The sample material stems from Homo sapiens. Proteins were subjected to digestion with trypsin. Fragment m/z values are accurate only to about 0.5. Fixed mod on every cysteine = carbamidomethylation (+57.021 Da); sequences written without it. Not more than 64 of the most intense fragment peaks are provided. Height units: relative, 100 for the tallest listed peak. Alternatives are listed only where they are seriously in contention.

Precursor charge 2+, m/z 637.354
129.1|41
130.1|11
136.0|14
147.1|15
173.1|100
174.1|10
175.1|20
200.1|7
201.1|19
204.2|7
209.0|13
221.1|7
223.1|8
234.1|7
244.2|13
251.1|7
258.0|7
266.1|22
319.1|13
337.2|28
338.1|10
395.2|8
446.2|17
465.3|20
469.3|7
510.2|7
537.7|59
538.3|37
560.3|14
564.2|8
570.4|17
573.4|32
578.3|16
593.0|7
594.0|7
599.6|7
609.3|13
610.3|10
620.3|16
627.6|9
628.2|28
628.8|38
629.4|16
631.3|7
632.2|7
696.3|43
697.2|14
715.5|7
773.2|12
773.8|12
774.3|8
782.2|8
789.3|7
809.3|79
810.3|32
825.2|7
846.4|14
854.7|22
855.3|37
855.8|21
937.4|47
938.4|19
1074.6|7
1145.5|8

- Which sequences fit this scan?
  KAHKISYPSSR (prob. 99%)

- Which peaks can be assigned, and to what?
  * 136.0 = imm Y
* 175.1 = y1
* 200.1 = b2
* 244.2 = y2-H2O
* 319.1 = b3-H2O
* 337.2 = b3
* 446.2 = y4
* 465.3 = b4
* 469.3 = y8 2+
* 537.7 = y9 2+
* 560.3 = b5-H2O
* 564.2 = y10-H2O 2+
* 573.4 = y10 2+
* 578.3 = b5
* 609.3 = y5
* 628.2 = p-H2O 2+
* 696.3 = y6
* 697.2 = y6 isotope
* 809.3 = y7
* 810.3 = y7 isotope
* 937.4 = y8
* 938.4 = y8 isotope
* 1074.6 = y9
* 1145.5 = y10